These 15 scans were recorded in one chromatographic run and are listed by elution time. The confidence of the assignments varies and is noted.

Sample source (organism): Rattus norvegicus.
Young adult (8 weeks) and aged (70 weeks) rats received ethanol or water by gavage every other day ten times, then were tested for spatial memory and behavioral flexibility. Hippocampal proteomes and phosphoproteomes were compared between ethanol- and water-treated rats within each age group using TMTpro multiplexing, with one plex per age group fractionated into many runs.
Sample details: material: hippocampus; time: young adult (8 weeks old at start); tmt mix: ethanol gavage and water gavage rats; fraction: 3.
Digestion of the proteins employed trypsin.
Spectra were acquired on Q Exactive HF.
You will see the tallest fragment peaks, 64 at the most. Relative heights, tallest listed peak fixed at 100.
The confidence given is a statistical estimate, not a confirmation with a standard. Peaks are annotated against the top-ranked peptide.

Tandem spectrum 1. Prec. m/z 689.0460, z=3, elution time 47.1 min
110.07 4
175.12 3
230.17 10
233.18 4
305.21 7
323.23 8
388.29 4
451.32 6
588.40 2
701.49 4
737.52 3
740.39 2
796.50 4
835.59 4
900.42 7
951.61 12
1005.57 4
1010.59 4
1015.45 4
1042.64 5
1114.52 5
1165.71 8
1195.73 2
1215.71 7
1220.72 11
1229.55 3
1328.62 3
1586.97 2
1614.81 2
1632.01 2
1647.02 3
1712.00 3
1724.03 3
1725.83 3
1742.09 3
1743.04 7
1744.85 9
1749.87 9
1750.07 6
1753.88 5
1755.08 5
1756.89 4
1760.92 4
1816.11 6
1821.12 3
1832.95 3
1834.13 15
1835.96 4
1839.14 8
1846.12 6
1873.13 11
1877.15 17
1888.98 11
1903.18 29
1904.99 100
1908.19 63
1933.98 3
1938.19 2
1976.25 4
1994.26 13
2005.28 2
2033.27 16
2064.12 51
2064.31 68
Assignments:
951.61  b3
1165.71  b5
900.42  y4
305.21  whole tag
451.32  y1
1114.52  y6
1015.45  y5
1328.62  y8
1229.55  y7
737.52  b1
740.39  y3
1614.81  b8
Sequences that fit:
1. (+304.21)-K(+304.21)VDVDC(+57.02)C(+57.02)EK(+304.21), probability 90%

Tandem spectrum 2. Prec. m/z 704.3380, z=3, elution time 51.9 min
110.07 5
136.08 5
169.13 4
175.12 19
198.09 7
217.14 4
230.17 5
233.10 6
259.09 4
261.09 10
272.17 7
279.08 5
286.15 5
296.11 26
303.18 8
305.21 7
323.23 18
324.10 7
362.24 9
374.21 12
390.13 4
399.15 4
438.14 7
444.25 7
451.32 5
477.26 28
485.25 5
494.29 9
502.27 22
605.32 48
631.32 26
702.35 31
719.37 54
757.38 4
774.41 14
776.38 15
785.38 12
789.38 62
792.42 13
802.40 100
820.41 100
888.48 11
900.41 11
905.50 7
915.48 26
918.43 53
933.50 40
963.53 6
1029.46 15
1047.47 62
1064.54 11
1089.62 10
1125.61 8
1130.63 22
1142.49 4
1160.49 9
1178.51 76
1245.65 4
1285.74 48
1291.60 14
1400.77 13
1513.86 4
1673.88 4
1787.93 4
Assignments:
820.41  b5
802.40  b5-H2O
1178.51  y10
789.38  y7
1047.47  y9
719.37  b4
918.43  y8
605.32  b3
933.50  b6
702.35  y6
477.26  b2
915.48  b6-H2O
631.32  y5
502.27  y4
175.12  y1
1029.46  y9-H2O
1291.60  y11
792.42  a5
374.21  y3
1064.54  b7
900.41  y8-H2O
261.09  int ME
362.24  b1
1160.49  y10-H2O
303.18  y2
905.50  a6
305.21  whole tag
233.10  int ME-CO
286.15  y2-NH3
485.25  y4-NH3
259.09  int EE
390.13  int MEE
Sequences that fit:
1. (+304.21)-GDQNTLMEESAEQAQR, probability 99%

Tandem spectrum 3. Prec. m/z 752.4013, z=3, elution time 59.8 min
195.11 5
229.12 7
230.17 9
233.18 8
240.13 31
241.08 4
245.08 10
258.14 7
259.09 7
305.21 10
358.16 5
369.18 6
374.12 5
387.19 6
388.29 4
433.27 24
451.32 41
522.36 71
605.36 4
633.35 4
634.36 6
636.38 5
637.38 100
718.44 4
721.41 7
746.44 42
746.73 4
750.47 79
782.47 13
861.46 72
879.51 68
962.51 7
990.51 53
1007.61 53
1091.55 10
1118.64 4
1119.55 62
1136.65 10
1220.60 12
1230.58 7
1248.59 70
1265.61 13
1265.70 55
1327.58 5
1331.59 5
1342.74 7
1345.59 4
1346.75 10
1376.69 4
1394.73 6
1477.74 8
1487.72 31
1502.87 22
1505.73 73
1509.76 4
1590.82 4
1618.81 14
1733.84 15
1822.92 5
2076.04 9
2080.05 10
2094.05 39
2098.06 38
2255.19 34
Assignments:
637.38  y3
750.47  y4
1505.73  b10
522.36  y2
879.51  y5
451.32  y1
2255.19  p
1487.72  b10-H2O
1733.84  b12
1618.81  b11
305.21  whole tag
1477.74  a10
358.16  int ELD
374.12  int DEE
1590.82  a11
1376.69  b9
746.73  p-NH3³⁺
Sequences that fit:
1. QAELDEEEK(+304.21)EIDAK(+304.21), probability 80%

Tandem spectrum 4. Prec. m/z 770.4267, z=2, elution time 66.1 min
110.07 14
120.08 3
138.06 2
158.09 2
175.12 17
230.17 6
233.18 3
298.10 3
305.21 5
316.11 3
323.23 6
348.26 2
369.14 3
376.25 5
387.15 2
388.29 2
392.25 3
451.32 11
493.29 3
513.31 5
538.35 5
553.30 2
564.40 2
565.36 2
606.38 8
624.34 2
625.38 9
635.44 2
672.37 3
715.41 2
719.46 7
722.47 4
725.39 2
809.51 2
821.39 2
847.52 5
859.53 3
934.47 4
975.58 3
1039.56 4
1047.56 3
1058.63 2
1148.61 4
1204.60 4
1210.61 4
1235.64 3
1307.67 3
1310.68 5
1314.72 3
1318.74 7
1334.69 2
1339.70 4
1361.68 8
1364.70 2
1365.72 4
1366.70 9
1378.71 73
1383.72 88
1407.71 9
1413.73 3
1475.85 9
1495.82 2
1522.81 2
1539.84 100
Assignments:
1539.84  p
175.12  y1
606.38  b3
719.46  b4
847.52  b5
305.21  whole tag
1148.61  y9
934.47  y7
493.29  b2
120.08  imm F
392.25  b1
975.58  b6
1047.56  y8
821.39  y6
158.09  y1-NH3
Sequences that fit:
1. (+304.21)-STILQQQFN(+0.98)R, probability 85%

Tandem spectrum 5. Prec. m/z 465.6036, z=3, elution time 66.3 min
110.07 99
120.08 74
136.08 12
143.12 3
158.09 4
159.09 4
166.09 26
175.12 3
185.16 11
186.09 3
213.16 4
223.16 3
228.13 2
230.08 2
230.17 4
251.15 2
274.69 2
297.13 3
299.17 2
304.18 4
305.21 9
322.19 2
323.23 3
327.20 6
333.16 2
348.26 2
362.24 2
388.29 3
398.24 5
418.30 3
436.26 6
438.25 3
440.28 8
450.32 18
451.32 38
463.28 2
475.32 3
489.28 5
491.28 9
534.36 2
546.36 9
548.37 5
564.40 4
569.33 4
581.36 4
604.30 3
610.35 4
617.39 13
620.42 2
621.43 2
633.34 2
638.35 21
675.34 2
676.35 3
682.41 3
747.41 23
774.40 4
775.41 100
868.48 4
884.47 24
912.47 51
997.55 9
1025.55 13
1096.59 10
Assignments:
120.08  imm F
451.32  y1
185.16  a2
997.55  y6
305.21  whole tag
327.20  b3
398.24  b4
213.16  b2
564.40  y2
333.16  int NAF
621.43  y3
299.17  int INA
Sequences that fit:
1. VINAFNDGLK(+304.21), probability 85%

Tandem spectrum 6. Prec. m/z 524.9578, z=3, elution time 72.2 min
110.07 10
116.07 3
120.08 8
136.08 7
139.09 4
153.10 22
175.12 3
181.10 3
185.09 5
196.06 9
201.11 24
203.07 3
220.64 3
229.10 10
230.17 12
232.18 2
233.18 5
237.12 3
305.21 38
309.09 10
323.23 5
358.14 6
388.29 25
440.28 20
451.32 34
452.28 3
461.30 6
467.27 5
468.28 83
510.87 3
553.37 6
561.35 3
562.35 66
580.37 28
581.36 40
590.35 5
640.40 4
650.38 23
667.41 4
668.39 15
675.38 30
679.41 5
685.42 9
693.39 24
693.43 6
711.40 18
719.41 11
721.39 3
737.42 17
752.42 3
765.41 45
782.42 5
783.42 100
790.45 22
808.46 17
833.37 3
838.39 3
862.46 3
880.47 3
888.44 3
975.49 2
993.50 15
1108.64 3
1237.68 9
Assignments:
783.42  b4
468.28  b1
562.35  y2
765.41  b4-H2O
581.36  b2
305.21  whole tag
451.32  y1
675.38  y3-H2O
693.39  y3
201.11  int PM-CO
650.38  b3-H2O
790.45  y4
440.28  a1
668.39  b3
993.50  b6-H2O
229.10  int PM
136.08  imm Y
553.37  a2
640.40  a3
880.47  b5
862.46  b5-H2O
203.07  int SD
888.44  y5-NH3
Sequences that fit:
1. (+304.21)-YLSDPME(-18.01)K(+304.21), probability 35%
2. (+304.21)-YLSD(-18.01)PMEK(+304.21), probability 35%

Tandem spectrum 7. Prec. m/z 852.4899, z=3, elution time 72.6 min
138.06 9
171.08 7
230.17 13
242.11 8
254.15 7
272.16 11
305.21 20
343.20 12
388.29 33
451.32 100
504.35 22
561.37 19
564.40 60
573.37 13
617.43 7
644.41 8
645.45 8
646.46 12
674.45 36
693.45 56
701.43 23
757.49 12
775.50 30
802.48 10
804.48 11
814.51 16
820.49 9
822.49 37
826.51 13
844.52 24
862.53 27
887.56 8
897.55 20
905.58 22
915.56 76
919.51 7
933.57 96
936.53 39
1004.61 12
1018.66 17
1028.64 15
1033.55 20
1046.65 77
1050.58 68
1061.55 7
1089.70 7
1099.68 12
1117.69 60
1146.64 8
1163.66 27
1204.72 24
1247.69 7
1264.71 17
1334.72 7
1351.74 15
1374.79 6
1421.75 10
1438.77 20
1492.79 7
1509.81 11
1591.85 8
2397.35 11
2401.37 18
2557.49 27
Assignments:
451.32  y1
933.57  b7
1046.65  b8
915.56  b7-H2O
1050.58  y6
564.40  y2
1117.69  b9
693.45  y3
936.53  y5
822.49  y4
674.45  b4
775.50  b5
862.53  b6
1163.66  y7
1204.72  b10
844.52  b6-H2O
905.58  a7
504.35  b2
305.21  whole tag
1438.77  y10
1033.55  y6-NH3
561.37  b3
1264.71  y8
1018.66  a8
1028.64  b8-H2O
1351.74  y9
757.49  b5-H2O
1099.68  b9-H2O
646.46  a4
343.20  int AGIT
804.48  y4-H2O
1509.81  y11
272.16  int GIT
1421.75  y10-NH3
1146.64  y7-NH3
1492.79  y11-NH3
1334.72  y9-NH3
919.51  y5-NH3
254.15  int GIT-H2O
1089.70  a9
1247.69  y8-NH3
1374.79  b12-H2O
Sequences that fit:
1. K(+304.21)AGITSALASSTLNNEELK(+304.21), probability 95%

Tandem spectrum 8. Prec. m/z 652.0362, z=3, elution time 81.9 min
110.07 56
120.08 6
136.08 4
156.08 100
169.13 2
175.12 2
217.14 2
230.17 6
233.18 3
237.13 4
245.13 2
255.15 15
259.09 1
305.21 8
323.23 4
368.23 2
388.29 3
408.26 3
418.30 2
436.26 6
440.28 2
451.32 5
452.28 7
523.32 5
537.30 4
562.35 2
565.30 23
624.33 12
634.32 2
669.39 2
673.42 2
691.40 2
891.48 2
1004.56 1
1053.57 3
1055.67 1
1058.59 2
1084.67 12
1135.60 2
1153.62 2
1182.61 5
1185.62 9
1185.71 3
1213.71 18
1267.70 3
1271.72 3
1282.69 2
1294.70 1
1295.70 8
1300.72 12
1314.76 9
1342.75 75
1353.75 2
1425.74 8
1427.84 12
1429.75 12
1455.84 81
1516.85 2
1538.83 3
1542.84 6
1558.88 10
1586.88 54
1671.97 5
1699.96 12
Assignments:
156.08  y1
1455.84  b7
1342.75  b6
110.07  imm H
1586.88  b8
1213.71  b5
255.15  y2
1427.84  a7
1084.67  b4
1699.96  b9
1558.88  a8
1314.76  a6
305.21  whole tag
452.28  b1
120.08  imm F
1671.97  a9
523.32  b2
237.13  y2-H2O
1185.71  a5
562.35  int EK(+304.21)
368.23  y3
245.13  int LM
217.14  int LM-CO
691.40  int EK(+304.21)E
259.09  int EE
Sequences that fit:
1. (+304.21)-FAEK(+304.21)EELMLVH, probability 99%

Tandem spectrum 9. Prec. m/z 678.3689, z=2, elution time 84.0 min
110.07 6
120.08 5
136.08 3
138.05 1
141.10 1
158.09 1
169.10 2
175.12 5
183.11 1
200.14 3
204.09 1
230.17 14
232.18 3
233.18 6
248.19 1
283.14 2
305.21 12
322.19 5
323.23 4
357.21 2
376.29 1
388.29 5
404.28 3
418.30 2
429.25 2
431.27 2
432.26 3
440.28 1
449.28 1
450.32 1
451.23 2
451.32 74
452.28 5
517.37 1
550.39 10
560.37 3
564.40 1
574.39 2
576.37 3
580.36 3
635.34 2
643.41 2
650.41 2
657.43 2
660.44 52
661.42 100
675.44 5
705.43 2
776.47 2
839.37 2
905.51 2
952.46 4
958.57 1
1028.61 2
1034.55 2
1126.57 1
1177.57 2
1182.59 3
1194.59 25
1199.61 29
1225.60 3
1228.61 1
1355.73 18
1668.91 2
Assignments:
1355.73  p
305.21  whole tag
120.08  imm F
322.19  y2
175.12  y1
952.46  y8
404.28  b1
1034.55  b7
705.43  b4
905.51  b6
451.23  y3
776.47  b5
839.37  y7
574.39  b3
376.29  a1
158.09  y1-NH3
517.37  b2
Sequences that fit:
1. (+304.21)-VLGMAEEFR, probability 90%

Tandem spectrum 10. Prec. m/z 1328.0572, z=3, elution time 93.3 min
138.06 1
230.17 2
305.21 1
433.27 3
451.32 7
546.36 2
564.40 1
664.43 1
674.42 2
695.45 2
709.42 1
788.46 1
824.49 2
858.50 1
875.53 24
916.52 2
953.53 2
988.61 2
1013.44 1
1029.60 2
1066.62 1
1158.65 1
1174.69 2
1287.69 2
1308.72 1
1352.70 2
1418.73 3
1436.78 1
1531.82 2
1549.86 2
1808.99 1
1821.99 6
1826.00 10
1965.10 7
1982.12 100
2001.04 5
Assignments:
875.53  y5
451.32  y1
2001.04  y14
988.61  y6
1174.69  y7
1549.86  y10
858.50  y5-NH3
305.21  whole tag
664.43  y3
Sequences that fit:
1. (+304.21)-EVDEQMLAIQSK(+304.21)NSSYFVEWIPNNVK(+304.21) picked at isotope +1, probability 85%

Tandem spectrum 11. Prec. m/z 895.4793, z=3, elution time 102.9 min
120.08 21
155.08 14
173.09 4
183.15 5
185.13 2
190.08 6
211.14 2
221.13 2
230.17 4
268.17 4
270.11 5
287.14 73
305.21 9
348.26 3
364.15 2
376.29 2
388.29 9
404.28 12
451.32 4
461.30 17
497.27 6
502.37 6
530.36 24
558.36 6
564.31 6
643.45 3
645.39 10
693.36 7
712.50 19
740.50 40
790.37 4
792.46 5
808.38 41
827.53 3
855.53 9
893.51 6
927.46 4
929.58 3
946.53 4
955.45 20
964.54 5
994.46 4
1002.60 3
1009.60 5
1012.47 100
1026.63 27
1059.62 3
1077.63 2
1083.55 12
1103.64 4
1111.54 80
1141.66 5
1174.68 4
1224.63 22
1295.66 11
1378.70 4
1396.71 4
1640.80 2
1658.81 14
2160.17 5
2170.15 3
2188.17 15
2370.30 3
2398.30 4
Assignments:
1012.47  b6
1111.54  b7
287.14  y3
808.38  b4
740.50  int PK(+304.21)PI
1026.63  y7
530.36  int PK(+304.21)
1224.63  b8
120.08  imm F
955.45  b5
2188.17  b14
155.08  int PG
1658.81  b12
404.28  b1
1083.55  a7
1295.66  b9
645.39  int DPK(+304.21)
305.21  whole tag
693.36  b3
502.37  int PK(+304.21)-CO
190.08  y2
564.31  b2
497.27  y5
270.11  y3-NH3
2160.17  a14
1141.66  y8
792.46  int FDPK(+304.21)
1009.60  y7-NH3
183.15  int PI-CO
2398.30  b16
1396.71  b10
268.17  int IPG
927.46  a5
790.37  b4-H2O
173.09  int AT
994.46  b6-H2O
1378.70  b10-H2O
2170.15  b14-H2O
2370.30  a16
929.58  y6
643.45  int K(+304.21)PI
1640.80  b12-H2O
364.15  int TFD
376.29  a1
211.14  int PI
185.13  int IA
Sequences that fit:
1. (+304.21)-VC(+57.02)EDFGVIATFDPK(+304.21)PIPGN, probability 99%

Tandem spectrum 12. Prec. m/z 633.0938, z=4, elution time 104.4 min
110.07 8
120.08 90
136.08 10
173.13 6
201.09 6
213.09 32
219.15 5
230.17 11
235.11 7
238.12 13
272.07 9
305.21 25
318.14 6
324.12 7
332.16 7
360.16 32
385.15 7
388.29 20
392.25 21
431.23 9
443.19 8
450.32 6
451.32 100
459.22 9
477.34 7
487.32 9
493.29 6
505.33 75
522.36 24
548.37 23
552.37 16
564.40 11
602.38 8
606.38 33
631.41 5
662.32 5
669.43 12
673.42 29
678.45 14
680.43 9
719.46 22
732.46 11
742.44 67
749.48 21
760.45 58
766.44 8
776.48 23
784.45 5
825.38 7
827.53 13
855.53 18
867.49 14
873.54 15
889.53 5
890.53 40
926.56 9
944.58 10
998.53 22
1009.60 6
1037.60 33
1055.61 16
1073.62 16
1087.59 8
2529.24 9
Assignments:
451.32  y1
120.08  imm F
505.33  b2
742.44  b5-H2O
760.45  b5
360.16  int PDF
213.09  int PD
673.42  b4
305.21  whole tag
522.36  y2
998.53  y6
392.25  b1
855.53  b6-H2O
1055.61  b8-H2O
1073.62  b8
873.54  b6
867.49  y5
669.43  y3
732.46  a5
944.58  b7
487.32  b2-H2O
926.56  b7-H2O
459.22  int PDFV
602.38  b3
766.44  y4-H2O
477.34  a2
201.09  int AE
784.45  y4
Sequences that fit:
1. (+304.21)-SLPASLAEPDFVMT(-18.01)DFAK(+304.21), probability 80%
2. (+304.21)-SLPASLAEPDFVMTD(-18.01)FAK(+304.21), probability 5%

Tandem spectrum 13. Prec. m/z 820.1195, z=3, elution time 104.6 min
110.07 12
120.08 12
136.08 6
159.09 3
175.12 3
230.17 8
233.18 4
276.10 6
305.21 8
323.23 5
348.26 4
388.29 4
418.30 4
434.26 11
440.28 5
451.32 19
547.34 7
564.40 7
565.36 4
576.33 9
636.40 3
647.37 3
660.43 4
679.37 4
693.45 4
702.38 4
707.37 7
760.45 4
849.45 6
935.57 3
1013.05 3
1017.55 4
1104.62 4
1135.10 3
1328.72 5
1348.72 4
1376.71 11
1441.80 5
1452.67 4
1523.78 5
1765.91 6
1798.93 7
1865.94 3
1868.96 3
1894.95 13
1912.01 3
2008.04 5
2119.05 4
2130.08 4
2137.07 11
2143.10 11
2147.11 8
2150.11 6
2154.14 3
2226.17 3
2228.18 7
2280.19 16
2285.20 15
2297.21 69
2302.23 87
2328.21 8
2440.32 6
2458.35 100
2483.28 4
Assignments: no assignments
Sequences that fit: unidentified

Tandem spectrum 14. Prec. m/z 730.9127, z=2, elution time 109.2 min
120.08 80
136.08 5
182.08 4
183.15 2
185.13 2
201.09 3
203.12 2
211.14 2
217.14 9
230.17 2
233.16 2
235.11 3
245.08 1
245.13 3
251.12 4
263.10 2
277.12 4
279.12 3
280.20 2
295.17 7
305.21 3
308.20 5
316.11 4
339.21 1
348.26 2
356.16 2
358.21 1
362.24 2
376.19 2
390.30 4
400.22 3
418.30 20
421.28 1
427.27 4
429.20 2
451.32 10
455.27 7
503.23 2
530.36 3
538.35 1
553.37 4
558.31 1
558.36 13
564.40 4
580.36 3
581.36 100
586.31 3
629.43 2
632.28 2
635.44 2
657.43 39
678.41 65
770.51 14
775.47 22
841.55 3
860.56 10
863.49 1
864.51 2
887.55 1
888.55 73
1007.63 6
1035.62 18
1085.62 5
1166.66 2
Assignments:
581.36  b2
120.08  imm F
888.55  b5
678.41  b3
775.47  b4
418.30  b1
1035.62  b6
860.56  a5
217.14  int ML-CO
295.17  y2
455.27  int PPLF
1007.63  a6
308.20  int PPL
136.08  imm Y
553.37  a2
251.12  int FM-CO
182.08  y1
390.30  a1
279.12  int FM
305.21  whole tag
245.13  int ML
586.31  int PPLFM
211.14  int PL
1166.66  b7
183.15  int PL-CO
358.21  int PLF
Sequences that fit:
1. (+304.21)-LYPPLFMLY, probability 99%

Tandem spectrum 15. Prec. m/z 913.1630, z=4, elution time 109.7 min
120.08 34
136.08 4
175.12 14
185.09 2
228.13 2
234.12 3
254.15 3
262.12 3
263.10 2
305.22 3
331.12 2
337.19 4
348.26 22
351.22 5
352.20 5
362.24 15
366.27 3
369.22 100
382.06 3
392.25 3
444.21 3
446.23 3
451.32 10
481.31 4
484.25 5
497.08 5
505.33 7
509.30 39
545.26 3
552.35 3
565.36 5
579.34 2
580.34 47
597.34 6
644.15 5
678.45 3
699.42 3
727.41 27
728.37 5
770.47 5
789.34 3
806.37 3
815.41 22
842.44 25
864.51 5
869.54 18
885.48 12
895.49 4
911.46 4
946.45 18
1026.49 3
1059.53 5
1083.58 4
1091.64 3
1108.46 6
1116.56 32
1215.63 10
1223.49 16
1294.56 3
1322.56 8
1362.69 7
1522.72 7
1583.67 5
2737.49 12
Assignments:
369.22  y3
580.34  b3
509.30  b2
120.08  imm F
1116.56  y10
727.41  b4
842.44  b5
815.41  y7
946.45  y8
1223.49  b8
362.24  b1
175.12  y1
1215.63  y11
1322.56  b9
1522.72  y13
1362.69  y12
1108.46  b7
597.34  y5
352.20  y3-NH3
484.25  y4
497.08  int DC(+47.98)DD
1059.53  y9
351.22  y3-H2O
1583.67  b11
481.31  a2
305.22  whole tag
444.21  int TDNL
382.06  int DC(+47.98)D
1294.56  a9
234.12  int NF-CO
699.42  a4
552.35  a3
262.12  int NF
228.13  int NL
331.12  int TDN
263.10  int FD
Sequences that fit:
1. (+304.21)-GFAFDC(+47.98)DDVNFTTDNLC(+57.02)FVGLMSMIDPPR, probability 90%